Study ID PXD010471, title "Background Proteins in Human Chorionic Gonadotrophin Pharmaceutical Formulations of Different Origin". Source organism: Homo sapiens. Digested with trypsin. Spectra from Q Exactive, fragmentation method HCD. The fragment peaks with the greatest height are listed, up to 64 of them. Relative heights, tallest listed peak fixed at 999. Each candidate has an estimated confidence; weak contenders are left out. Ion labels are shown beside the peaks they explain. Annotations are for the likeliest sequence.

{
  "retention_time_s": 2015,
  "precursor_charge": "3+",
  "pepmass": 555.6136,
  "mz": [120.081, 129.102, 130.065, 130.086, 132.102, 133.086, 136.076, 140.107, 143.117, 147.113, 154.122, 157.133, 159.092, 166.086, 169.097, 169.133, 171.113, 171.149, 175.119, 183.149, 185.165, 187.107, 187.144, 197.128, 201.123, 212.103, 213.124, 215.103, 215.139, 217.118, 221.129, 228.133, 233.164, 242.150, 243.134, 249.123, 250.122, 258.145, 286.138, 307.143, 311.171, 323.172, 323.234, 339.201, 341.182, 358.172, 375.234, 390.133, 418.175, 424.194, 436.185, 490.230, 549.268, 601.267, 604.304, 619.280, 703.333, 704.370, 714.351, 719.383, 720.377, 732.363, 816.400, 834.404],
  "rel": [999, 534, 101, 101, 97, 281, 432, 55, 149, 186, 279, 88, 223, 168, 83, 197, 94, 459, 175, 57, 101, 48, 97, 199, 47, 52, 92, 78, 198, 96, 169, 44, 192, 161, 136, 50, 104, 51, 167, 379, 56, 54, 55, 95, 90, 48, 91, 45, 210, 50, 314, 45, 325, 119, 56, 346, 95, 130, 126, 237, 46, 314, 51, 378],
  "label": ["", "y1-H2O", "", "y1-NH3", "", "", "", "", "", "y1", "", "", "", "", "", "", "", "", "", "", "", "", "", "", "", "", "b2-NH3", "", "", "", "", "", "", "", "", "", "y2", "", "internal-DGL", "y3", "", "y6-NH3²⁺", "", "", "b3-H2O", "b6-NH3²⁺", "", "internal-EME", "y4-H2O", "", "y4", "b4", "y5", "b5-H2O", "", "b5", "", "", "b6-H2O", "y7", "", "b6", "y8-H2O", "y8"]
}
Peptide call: KTEMEIVDGLIEGCK
Certainty: 99%
Modified residues: none | Calculated mass: 1663.8161 Da | Matched intensity: 40% | Cleavages seen: 10 of 14 | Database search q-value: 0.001 | Protein match: Reversion-inducing cysteine-rich protein with Kazal motifs (RECK, O95980) | Position in protein: 237-251 | Neutral mass: 1663.819 Da | Stretches of unproven order: K1-M4, G9-L10